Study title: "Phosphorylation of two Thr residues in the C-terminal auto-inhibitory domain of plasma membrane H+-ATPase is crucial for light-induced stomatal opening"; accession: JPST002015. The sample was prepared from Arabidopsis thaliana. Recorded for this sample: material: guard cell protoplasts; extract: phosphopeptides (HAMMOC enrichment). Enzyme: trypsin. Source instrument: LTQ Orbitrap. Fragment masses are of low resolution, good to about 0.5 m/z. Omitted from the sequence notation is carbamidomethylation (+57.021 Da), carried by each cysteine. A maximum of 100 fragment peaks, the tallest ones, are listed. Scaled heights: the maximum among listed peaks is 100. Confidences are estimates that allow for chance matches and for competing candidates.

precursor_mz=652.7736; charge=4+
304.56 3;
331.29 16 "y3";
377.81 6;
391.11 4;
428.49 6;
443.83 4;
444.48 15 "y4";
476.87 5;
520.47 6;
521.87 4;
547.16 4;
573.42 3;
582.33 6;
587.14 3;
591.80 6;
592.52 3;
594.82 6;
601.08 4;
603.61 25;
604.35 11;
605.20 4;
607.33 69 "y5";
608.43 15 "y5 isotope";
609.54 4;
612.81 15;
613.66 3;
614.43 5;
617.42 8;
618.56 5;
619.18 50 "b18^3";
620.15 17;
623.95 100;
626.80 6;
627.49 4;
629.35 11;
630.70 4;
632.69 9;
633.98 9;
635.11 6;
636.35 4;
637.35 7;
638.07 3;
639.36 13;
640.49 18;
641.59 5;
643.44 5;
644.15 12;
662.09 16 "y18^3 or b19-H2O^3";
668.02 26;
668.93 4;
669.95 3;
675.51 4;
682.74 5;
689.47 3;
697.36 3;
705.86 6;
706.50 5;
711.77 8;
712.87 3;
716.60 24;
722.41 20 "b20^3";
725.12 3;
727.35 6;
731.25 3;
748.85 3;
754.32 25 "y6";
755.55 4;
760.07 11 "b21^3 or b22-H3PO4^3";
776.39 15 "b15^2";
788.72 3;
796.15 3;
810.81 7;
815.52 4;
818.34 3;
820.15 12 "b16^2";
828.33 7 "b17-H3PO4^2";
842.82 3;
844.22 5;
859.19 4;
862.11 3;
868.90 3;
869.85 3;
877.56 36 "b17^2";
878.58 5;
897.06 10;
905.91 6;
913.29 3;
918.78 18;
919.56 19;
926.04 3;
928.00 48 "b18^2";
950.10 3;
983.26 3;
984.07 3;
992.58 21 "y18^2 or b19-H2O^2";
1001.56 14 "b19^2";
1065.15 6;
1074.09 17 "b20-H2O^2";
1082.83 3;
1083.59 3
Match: GGDVES[+79.9663]GKSEHADSDSDTFYIPSK
Confidence: 50%
Other possibilities: GGDVESGKS[+79.9663]EHADSDSDTFYIPSK 35%; GGDVESGKSEHADSDS[+79.9663]DTFYIPSK 5%; GGDVESGKSEHADS[+79.9663]DSDTFYIPSK 5%
Measured neutral mass: 2607.065 Da